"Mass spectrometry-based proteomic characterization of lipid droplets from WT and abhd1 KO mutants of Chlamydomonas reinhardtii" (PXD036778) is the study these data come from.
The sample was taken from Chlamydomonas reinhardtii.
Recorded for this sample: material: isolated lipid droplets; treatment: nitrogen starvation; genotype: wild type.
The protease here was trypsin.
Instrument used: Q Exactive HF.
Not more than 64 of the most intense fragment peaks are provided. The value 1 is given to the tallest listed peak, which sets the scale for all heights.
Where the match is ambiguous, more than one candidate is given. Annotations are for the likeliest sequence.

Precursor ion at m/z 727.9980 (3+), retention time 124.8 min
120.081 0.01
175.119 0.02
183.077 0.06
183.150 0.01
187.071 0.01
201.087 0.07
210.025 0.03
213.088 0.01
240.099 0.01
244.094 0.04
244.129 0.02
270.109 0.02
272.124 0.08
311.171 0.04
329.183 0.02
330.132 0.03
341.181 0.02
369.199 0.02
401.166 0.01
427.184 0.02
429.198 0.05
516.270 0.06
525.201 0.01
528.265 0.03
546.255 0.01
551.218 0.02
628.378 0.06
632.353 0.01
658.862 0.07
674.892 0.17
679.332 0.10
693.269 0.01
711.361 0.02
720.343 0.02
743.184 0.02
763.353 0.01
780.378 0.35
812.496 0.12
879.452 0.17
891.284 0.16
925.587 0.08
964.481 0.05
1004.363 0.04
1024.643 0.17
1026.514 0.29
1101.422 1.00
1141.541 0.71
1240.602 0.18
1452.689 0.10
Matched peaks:
y1: 175.119
y3: 369.199
y4: 516.270
y5: 679.332
y6: 780.378
y7: 879.452
y8: 1026.514
y9: 1141.541
y10: 1240.602
y12: 1452.689
b2: 201.087
b3: 272.124
b4: 401.166
y6-NH3: 763.353
b2-H2O: 183.077
a3: 244.129
PD internal: 213.088
GPD internal: 270.109
DVD internal: 330.132
PDVD internal: 427.184
imm(F): 120.081
Assignment: (ac)-SAAEQGSGPDVDFVTYFGHR, probability 99%
PTMs: acetylation on the N-terminus
Chemical formula: C96H136N26O33
Explained intensity: 50%
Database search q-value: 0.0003
Measured neutral mass: 2180.972 Da